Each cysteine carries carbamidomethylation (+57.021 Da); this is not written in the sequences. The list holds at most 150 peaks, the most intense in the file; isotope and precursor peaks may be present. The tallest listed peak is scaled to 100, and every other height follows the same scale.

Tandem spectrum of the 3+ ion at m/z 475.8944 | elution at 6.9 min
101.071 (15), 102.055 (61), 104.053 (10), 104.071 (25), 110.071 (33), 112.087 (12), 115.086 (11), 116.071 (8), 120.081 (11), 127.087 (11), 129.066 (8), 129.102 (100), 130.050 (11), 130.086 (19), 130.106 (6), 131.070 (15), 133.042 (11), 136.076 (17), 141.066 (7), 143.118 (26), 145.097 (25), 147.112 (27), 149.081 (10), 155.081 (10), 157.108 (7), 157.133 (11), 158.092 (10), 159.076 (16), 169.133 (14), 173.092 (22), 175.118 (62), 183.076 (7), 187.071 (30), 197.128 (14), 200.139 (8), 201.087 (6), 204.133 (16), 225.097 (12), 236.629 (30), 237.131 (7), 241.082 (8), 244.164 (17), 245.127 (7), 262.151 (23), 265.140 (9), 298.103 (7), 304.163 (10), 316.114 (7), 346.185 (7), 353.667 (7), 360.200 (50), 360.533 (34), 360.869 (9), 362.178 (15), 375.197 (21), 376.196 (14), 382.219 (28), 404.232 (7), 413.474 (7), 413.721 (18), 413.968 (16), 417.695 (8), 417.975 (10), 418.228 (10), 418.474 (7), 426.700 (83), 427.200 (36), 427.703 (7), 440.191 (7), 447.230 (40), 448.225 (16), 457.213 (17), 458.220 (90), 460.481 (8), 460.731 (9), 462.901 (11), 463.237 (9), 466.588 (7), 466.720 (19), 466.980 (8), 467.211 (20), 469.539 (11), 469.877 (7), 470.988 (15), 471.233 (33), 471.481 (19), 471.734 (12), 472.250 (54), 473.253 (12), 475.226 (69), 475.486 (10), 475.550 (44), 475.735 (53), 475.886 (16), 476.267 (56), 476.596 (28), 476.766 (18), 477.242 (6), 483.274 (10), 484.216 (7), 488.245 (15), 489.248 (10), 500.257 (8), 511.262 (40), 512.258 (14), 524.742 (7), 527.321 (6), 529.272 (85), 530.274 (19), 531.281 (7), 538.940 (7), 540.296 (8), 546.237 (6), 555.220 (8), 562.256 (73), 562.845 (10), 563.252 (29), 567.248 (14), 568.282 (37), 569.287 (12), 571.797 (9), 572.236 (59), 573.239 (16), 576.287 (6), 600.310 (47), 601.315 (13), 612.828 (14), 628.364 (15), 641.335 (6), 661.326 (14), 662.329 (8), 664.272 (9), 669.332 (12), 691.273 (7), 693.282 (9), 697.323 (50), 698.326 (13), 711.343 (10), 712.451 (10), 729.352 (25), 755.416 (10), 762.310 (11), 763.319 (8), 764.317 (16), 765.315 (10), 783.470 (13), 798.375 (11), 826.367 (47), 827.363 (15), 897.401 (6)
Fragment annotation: 175.118 y(1) +R, 304.163 y(2) +E, 375.197 y(3) +A, 472.250 y(4) +P, 236.629 y(4)²⁺, 529.272 y(5) +G, 265.140 y(5)²⁺, 600.310 y(6) +A, 729.352 y(7) +E, 382.219 b(4), 511.262 b(5) +E, 568.282 b(6) +G, 697.323 b(7) +E, 826.367 b(8) +E, 897.401 b(9) +A, 157.108 y(1)-H2O, 158.092 y(1)-NH3, 711.343 y(7)-H2O, 669.332 a(7), 798.375 a(8), 298.103 EGE-H2O internal, 316.114 EGE internal, 102.055 E immonium, 112.087 R-NH3 immonium, 237.131 y(4)²⁺ isotope, 473.253 y(4) isotope, 530.274 y(5) isotope, 531.281 y(5) 2nd isotope, 569.287 b(6) isotope, 601.315 y(6) isotope, 698.326 b(7) isotope, 827.363 b(8) isotope
What it could be:
1) RGPAEGEEAGPAER | secure, 99%
Modified residues: none; Chemical formula: C57H92N20O23; Monoisotopic mass: 1424.6644 Da; Bonds covered: 10 of 13; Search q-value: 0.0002; Source protein: Protein phosphatase 1 regulatory subunit 12C (Ppp1r12c, Q3UMT1); Protein's organism: Mus musculus; Observed mass: 1424.661 Da

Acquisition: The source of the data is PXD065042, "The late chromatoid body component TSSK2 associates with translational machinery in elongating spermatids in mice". Material from Mus musculus was analysed. Cleaved with trypsin. Instrument: Q Exactive HF, HCD.